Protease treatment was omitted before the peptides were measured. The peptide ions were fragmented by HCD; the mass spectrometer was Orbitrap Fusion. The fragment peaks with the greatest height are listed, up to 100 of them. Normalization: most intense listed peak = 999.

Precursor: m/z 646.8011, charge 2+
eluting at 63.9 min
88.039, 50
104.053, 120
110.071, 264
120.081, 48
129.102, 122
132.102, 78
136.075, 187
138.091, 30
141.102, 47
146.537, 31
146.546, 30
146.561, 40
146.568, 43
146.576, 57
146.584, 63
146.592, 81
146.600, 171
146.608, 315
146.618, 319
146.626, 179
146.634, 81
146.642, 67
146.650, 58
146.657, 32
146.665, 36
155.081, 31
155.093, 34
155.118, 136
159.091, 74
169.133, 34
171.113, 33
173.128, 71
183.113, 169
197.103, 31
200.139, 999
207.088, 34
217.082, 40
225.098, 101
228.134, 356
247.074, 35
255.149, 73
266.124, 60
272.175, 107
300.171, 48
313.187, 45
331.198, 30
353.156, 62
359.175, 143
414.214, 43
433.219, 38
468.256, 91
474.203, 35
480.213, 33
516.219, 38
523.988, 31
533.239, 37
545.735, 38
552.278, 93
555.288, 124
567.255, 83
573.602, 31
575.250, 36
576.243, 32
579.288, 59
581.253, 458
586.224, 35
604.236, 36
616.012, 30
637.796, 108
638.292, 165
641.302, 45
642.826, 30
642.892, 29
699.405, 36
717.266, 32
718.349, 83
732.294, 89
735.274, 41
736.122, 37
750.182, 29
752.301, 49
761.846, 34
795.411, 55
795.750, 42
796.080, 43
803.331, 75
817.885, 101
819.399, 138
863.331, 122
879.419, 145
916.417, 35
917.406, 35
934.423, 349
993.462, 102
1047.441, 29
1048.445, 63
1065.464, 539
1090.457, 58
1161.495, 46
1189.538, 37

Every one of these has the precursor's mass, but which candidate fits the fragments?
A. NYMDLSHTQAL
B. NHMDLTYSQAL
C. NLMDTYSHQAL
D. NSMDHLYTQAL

Selected: C, NLMDTYSHQAL. How many b and y ions does each candidate match? 6 for A, 7 for B, 17 for C and 6 for D.

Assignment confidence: very high
Identified fragments: 132.102 y(1), 331.198 y(3), 468.256 y(4), 555.288 y(5), 718.349 y(6), 819.399 y(7), 934.423 y(8), 1065.464 y(9), 533.239 y(9)^2+, 228.134 b(2), 359.175 b(3), 474.203 b(4), 575.250 b(5), 1090.457 b(9), 545.735 b(9)^2+, 1161.495 b(10), 581.253 b(10)^2+, 313.187 y(3)-18, 916.417 y(8)-18, 917.406 y(8)-17, 1048.445 y(9)-17, 200.139 a(2), 637.796 parent-18^2+, 638.292 parent-17^2+, 197.103 int SH-28, 207.088 int SH-18, 217.082 int DT, 225.098 int SH, 247.074 int MD, 266.124 int HQ, 353.156 int SHQ, 516.219 int YSHQ, 88.039 D immonium, 104.053 M immonium, 110.071 H immonium, 136.075 Y immonium